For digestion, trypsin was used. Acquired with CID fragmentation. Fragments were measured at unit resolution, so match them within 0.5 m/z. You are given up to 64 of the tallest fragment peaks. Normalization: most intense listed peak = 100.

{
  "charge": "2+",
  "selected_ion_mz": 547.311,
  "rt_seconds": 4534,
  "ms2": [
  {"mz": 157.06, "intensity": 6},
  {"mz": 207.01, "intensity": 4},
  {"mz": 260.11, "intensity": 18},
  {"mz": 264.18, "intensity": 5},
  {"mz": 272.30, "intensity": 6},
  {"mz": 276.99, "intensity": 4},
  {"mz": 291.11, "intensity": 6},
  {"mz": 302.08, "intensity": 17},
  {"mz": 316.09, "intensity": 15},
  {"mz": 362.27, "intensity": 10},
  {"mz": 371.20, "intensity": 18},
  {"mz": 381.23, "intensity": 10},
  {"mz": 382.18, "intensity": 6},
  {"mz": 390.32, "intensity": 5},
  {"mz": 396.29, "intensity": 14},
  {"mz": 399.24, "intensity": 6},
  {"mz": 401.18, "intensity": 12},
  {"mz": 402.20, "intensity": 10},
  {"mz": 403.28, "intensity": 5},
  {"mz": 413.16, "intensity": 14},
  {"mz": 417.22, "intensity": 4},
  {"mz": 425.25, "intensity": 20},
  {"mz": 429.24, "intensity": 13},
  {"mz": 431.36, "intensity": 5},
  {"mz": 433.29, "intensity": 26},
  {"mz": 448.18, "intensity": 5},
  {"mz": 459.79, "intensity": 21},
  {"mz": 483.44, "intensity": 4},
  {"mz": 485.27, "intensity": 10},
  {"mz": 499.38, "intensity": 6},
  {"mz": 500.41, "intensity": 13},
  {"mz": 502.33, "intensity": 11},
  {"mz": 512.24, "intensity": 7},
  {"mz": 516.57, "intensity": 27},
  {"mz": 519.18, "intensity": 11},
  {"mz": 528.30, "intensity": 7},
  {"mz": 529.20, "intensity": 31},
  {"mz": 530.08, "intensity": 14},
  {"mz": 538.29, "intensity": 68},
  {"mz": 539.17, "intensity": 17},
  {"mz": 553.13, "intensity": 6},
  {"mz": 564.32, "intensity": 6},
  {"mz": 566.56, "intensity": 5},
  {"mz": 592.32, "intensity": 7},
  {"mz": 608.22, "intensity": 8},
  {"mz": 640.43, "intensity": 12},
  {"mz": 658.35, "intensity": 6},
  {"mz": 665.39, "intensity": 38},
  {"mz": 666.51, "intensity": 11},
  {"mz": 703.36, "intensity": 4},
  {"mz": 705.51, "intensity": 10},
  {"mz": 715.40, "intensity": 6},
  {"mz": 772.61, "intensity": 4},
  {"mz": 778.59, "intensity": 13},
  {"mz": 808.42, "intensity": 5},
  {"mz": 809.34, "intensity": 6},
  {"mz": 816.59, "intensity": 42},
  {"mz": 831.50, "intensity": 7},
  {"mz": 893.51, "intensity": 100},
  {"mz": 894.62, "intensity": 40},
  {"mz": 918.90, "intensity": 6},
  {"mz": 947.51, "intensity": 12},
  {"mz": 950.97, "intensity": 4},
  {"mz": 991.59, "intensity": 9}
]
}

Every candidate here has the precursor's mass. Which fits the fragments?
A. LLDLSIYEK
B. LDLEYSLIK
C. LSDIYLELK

Answer: C, LSDIYLELK. Matched ions (b and y): 2 for A, 3 for B and 10 for C.

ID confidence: 0.99
Assigned peaks:
y2	260.11
b3	316.09
y3-18	371.20
b4	429.24
y4-17	485.27
y4	502.33
parent-18^2	538.29
a5	564.32
b5	592.32
y5	665.39
y5 iso1	666.51
b6	705.51
y6	778.59
y7	893.51
y7 iso1	894.62
b8	947.51